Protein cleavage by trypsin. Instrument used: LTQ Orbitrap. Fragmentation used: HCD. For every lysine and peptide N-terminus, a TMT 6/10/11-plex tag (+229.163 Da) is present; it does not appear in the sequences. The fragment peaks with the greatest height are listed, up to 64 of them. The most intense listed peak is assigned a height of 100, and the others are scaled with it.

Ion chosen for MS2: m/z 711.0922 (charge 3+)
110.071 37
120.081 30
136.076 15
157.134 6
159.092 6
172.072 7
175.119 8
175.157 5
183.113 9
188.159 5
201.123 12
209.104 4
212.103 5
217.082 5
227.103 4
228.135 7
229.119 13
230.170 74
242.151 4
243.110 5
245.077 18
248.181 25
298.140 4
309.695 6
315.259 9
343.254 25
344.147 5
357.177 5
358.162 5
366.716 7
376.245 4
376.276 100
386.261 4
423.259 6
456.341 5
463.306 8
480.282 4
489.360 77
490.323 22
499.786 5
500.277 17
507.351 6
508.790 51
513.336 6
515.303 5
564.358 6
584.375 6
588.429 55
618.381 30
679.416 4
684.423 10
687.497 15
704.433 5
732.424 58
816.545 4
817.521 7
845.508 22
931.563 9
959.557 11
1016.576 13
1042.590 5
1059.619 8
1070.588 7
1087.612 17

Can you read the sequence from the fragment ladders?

For precursor m/z 711.0922 and charge 3+: neutral mass 2130.255 Da.

y series, C-terminal end first, starting from the mass of water plus a proton (19.018):
y1 376.276: +357.258 = K(+229.16)
y2 489.360: +113.084 = L/I
y3 588.429: +99.069 = V
y4 687.497: +99.068 = V
y5 816.545: +129.048 = E
y6 931.563: +115.018 = D
End of the y ladder to MH+: 1199.70 = residues left unassigned

Series: b; read from: N-terminus; start: a proton (1.007):
b1 343.254: +342.247 = L/I with the terminal +229.16
b2 490.323: +147.069 = F
b3 618.381: +128.058 = Q
b4 732.424: +114.043 = N
b5 845.508: +113.084 = L/I
b6 959.557: +114.049 = N
b7 1016.576: +57.019 = G
b8 1087.612: +71.036 = A

From b 1087.612, y 931.563 and the neutral mass: 113.09 = L/I

The peptide comes out as IFQNLNGALDEVVLK, calculated mass 2130.245 Da. Telling L from I takes more than these masses.

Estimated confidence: 99%
Peak assignments: 120.081 Imm-F | 172.072 int NG | 201.123 int LD-CO | 217.082 int DE-CO | 228.135 int NL | 229.119 int LD | 230.170 tag ion | 242.151 int GAL | 243.110 int QN | 245.077 int DE | 315.259 a1 | 343.254 b1 | 344.147 int DEV | 357.177 int GALD | 358.162 int LDE | 376.276 y1 | 489.360 y2 | 490.323 b2 | 588.429 y3 | 618.381 b3 | 687.497 y4 | 704.433 a4 | 732.424 b4 | 816.545 y5 | 845.508 b5 | 931.563 y6 | 959.557 b6 | 1016.576 b7 | 1059.619 a8 | 1070.588 b8-NH3 | 1087.612 b8